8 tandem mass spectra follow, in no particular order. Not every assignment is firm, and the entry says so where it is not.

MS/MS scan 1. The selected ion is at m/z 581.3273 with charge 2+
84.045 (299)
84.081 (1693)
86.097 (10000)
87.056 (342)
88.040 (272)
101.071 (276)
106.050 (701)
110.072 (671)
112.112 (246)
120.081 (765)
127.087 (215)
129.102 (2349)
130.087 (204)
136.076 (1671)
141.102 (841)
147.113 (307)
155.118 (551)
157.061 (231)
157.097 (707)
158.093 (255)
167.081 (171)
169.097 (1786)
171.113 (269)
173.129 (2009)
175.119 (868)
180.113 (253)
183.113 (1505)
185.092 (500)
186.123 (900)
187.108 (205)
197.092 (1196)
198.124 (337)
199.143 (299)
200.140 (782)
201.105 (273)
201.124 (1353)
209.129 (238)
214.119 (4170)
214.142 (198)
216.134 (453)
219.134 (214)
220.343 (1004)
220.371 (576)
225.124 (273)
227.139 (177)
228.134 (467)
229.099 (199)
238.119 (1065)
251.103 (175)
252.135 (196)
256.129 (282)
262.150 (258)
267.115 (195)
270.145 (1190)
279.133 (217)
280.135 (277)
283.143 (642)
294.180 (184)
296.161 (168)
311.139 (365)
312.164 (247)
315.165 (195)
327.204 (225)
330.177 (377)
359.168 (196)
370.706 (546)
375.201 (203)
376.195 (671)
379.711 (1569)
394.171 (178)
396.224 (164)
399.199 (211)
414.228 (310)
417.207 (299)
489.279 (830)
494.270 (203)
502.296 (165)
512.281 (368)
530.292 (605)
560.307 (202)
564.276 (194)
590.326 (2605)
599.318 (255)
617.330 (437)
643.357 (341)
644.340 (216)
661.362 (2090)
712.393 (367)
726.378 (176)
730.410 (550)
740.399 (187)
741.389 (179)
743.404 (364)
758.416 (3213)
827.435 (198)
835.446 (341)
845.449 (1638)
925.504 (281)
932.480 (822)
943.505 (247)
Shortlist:
- ISNKGTARDAK picked at isotope +1 0.70
- none of these 0.30
Marked peaks:
  84.081 imm. K-NH3
  86.097 imm. L/I
  87.056 imm. N
  88.040 imm. D
  129.102 y1-H2O
  130.087 y1-NH3
  147.113 y1
  173.129 a2
  183.113 b2-H2O
  200.140 y2-H2O
  201.124 b2
  315.165 b3
  330.177 int(SNK)
  489.279 y4
  643.357 y6-H2O
  644.340 y6-NH3
  661.362 y6
  943.505 b9

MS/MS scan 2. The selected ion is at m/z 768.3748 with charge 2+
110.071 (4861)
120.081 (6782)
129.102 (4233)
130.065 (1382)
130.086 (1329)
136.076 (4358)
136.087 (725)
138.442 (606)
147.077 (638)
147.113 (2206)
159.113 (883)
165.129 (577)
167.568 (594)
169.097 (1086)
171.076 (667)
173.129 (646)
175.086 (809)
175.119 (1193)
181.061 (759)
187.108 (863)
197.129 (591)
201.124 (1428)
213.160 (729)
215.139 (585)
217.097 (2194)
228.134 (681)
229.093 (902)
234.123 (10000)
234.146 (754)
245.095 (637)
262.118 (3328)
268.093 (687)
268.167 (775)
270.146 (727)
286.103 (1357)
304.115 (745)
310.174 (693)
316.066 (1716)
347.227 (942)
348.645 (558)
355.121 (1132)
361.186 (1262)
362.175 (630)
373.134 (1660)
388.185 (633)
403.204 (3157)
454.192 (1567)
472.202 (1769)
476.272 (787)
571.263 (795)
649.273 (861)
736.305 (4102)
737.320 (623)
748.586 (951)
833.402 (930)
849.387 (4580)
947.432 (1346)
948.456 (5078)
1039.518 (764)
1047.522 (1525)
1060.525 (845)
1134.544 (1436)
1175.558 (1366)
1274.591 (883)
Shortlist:
- NFVDINNNEELSK 0.99
Chemical formula: C65H102N18O25
Calculated mass: 1534.7264 Da
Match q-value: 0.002
Marked peaks:
  120.081 imm. F
  129.102 y1-H2O
  130.086 y1-NH3
  147.113 y1
  234.123 a2
  234.146 y2
  245.095 b2-NH3
  262.118 b2
  347.227 y3
  361.186 b3
  373.134 int(NEE)
  476.272 y4
  833.402 y7
  947.432 y8
  1060.525 y9
  1175.558 y10

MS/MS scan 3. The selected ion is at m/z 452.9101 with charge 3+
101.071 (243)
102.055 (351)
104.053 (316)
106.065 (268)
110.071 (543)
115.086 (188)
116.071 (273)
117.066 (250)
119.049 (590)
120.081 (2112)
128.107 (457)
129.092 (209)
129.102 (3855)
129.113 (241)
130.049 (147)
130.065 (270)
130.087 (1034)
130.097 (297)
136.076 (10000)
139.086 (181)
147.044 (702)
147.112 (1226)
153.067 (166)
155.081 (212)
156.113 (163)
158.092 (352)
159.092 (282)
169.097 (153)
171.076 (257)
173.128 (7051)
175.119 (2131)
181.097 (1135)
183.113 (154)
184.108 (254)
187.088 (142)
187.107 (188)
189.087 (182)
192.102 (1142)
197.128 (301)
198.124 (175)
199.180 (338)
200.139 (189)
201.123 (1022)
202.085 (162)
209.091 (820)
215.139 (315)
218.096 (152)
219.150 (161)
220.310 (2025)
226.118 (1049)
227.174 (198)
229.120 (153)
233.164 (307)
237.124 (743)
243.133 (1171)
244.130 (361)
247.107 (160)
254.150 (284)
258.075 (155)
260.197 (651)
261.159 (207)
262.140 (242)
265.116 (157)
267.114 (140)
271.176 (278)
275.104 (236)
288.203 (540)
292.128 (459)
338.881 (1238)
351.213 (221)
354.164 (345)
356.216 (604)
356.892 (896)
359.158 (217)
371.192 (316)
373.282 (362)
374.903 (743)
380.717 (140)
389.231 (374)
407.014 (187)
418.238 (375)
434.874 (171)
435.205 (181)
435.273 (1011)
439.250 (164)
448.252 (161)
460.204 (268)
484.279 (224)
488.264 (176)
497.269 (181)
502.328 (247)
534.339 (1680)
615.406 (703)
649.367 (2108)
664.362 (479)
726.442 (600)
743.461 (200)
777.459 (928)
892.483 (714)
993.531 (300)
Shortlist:
- SLYTDKDVFLR 0.99
Chemical formula: C62H97N15O19
Calculated mass: 1355.7085 Da
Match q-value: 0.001
Marked peaks:
  120.081 imm. F
  129.113 imm. R
  136.076 imm. Y
  158.092 y1-NH3
  173.128 a2
  175.119 y1
  183.113 b2-H2O
  201.123 b2
  233.164 int(FL-CO)
  237.124 int(YT-CO)
  244.130 int(DK)
  247.107 int(YT-H2O)
  261.159 int(FL)
  265.116 int(YT)
  271.176 y2-NH3
  288.203 y2
  359.158 int(DKD)
  380.717 y6-NH3^2+
  389.231 y6^2+
  418.238 y3-NH3
  435.273 y3
  460.204 int(TDKD)
  488.264 y8-H2O^2+
  497.269 y8^2+
  534.339 y4
  649.367 y5
  777.459 y6
  892.483 y7
  993.531 y8

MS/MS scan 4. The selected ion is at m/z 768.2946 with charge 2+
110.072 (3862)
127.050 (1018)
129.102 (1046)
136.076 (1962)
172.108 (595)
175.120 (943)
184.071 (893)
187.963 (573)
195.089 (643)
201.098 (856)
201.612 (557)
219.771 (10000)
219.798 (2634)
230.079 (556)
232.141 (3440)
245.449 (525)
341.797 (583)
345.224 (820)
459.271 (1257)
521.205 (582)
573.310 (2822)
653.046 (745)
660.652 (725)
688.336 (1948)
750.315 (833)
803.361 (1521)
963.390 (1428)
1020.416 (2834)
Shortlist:
- GDNNN[Deamidated]GC[Carbamidomethyl]DDNNIGR 0.50
- GDN[Deamidated]NNGC[Carbamidomethyl]DDNNIGR 0.20
- GDNN[Deamidated]NGC[Carbamidomethyl]DDNNIGR 0.15
Marked peaks under the best match:
  175.120 y1
  232.141 y2
  345.224 y3
  459.271 y4
  573.310 y5
  688.336 y6
  803.361 y7
  963.390 y8
  1020.416 y9

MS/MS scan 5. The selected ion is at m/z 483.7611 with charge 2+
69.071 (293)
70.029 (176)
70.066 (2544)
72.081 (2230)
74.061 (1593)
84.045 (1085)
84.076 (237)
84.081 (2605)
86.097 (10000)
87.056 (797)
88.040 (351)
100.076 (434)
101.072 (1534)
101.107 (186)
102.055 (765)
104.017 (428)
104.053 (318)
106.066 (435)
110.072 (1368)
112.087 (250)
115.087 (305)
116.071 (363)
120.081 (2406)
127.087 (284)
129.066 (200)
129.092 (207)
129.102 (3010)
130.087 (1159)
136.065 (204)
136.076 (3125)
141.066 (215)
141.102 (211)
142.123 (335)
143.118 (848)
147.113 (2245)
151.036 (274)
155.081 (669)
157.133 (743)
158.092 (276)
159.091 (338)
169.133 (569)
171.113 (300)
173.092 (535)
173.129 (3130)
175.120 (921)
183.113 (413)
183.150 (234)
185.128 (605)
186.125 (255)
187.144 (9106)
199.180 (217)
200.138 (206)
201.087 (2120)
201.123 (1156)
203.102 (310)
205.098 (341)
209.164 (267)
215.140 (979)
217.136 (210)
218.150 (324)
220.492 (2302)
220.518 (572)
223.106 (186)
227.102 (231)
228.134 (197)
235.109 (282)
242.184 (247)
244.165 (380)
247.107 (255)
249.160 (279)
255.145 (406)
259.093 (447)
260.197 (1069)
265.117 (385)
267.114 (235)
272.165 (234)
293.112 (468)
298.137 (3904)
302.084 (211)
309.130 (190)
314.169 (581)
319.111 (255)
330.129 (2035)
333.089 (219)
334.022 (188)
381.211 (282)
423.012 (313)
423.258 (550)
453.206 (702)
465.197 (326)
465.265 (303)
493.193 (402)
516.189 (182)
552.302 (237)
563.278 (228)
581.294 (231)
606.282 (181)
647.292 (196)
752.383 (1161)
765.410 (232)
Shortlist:
- TLAEEYLK 0.55
- none of these 0.45
Marked peaks:
  74.061 a1
  84.045 imm. E-H2O
  84.081 imm. K-NH3
  86.097 imm. L/I
  101.107 imm. K
  102.055 imm. E
  129.102 y1-H2O
  130.087 y1-NH3
  136.076 imm. Y
  147.113 y1
  187.144 a2
  215.140 b2
  260.197 y2
  314.169 int(LAE)
  330.129 int(AEE)
  423.258 y3
  493.193 int(AEEY)
  552.302 y4
  752.383 y6

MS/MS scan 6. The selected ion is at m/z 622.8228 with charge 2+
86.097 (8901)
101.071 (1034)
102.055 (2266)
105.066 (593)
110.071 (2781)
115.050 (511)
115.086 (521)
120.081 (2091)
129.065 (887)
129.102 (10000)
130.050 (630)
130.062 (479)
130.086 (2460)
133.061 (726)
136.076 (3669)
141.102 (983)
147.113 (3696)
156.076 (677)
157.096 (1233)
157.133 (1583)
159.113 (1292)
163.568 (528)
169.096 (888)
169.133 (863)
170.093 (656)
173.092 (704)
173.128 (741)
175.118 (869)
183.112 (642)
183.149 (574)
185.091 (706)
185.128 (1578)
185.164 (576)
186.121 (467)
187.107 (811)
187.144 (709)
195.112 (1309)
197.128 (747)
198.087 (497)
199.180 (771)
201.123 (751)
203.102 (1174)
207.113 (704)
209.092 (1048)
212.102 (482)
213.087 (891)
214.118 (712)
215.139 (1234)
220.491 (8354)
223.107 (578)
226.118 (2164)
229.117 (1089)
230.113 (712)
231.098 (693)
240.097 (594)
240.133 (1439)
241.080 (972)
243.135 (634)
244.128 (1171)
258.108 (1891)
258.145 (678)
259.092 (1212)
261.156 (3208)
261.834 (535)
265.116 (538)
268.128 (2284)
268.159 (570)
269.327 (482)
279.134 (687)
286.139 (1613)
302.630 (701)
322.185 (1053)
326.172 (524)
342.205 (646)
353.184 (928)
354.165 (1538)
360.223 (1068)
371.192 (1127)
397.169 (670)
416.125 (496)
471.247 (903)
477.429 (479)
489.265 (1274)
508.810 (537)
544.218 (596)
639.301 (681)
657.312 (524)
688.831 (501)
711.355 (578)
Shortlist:
- [Formyl]-KEEELVEVNK 0.65
- K[Formyl]EEELVEVNK 0.15
- none of these 0.20
Too few site-determining ions to place the modification firmly.
Marked peaks under the best match:
  86.097 imm. L/I
  102.055 imm. E
  129.102 a1
  130.086 y1-NH3
  147.113 y1
  157.096 b1
  244.128 y2-NH3
  258.145 a2
  261.156 y2
  268.128 b2-H2O
  286.139 b2
  342.205 y6-H2O^2+
  360.223 y3
  397.169 b3-H2O
  471.247 int(EELV)
  489.265 y4
  544.218 b4
  639.301 b5-H2O
  657.312 b5

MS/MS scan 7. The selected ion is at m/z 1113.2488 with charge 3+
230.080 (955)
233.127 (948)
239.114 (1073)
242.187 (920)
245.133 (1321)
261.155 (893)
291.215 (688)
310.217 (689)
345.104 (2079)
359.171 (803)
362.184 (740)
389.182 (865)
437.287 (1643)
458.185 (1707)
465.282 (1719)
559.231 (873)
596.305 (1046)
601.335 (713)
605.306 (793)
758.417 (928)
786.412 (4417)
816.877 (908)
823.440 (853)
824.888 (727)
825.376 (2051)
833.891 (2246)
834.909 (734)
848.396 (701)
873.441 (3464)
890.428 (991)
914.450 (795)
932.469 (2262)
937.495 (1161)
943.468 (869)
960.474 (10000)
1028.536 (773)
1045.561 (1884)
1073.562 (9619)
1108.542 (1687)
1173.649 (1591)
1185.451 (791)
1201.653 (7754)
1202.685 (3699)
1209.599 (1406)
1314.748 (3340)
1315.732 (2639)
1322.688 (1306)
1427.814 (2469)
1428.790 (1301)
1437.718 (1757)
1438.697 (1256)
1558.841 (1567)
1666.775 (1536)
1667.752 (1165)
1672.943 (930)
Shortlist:
- IITHPNFNGNTLDNDIMLIKLSSPAT[Formyl]LNSR 0.45
- IITHPNFNGNTLDNDIMLIKLSSPATLNS[Formyl]R 0.30
- IITHPNFNGNTLDNDIMLIKLSS[Formyl]PATLNSR 0.10
- none of these 0.15
Too few site-determining ions to place the modification firmly.
Marked peaks under the best match:
  239.114 int(TH)
  242.187 int(IK)
  245.133 int(IM)
  310.217 b3-H2O
  345.104 int(DND)
  359.171 y3-NH3
  437.287 a4
  458.185 int(LDND)
  465.282 b4
  596.305 b11-H2O^2+
  601.335 y11^2+
  605.306 b11^2+
  786.412 y7
  823.440 b7
  824.888 b15-H2O^2+
  825.376 b15-NH3^2+
  833.891 b15^2+
  873.441 y8
  890.428 b16^2+
  937.495 b8
  960.474 y9
  1073.562 y10
  1108.542 b10
  1201.653 y11
  1209.599 b11
  1314.748 y12
  1322.688 b12
  1427.814 y13
  1437.718 b13
  1558.841 y14
  1666.775 b15

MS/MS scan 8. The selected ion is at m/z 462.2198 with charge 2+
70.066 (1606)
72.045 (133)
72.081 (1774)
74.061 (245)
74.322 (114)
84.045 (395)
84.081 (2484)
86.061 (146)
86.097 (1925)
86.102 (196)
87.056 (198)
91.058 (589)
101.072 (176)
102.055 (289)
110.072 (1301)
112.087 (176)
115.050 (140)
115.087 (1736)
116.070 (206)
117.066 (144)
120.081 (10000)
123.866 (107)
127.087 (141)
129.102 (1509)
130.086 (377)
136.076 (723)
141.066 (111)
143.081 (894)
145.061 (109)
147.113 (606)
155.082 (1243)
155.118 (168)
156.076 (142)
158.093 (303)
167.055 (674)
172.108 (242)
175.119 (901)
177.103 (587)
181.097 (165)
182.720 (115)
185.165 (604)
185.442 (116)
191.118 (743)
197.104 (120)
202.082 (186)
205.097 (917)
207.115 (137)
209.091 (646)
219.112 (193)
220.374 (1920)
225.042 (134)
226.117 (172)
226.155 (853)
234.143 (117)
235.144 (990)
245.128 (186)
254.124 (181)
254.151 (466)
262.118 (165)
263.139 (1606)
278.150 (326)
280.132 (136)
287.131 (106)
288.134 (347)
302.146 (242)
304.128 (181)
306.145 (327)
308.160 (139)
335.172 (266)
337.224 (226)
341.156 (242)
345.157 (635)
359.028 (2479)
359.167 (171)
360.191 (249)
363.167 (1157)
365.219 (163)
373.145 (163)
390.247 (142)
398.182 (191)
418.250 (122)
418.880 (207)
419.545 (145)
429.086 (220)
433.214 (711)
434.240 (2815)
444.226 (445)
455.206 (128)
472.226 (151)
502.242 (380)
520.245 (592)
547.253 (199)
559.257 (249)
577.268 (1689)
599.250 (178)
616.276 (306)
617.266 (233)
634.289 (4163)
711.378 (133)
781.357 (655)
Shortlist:
- AAFGGSGGRGS 0.99
Chemical formula: C37H58N14O14
Calculated mass: 922.4257 Da
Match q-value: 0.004
Marked peaks:
  112.087 imm. R-NH3
  115.087 a2
  120.081 imm. F
  143.081 b2
  145.061 y2-H2O
  202.082 int(GGS)
  262.118 int(FGG)
  280.132 y7-H2O^2+
  302.146 y3-NH3
  359.167 y4-NH3
  433.214 y5
  520.245 y6
  559.257 y7-H2O
  577.268 y7
  616.276 y8-H2O
  617.266 y8-NH3
  634.289 y8
  781.357 y9

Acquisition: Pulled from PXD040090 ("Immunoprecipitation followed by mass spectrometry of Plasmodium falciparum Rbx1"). The material is from Plasmodium falciparum 3D7. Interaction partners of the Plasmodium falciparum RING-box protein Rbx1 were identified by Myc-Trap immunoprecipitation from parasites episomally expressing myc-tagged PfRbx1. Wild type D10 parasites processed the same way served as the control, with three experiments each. Recorded for this sample: genotype: episomal PfRbx1-myc expression; treatment: Myc-Trap immunoprecipitation; extract: anti-Myc immunoprecipitate eluate. The proteins had been digested by trypsin. How were the spectra acquired? On Q Exactive HF, using HCD.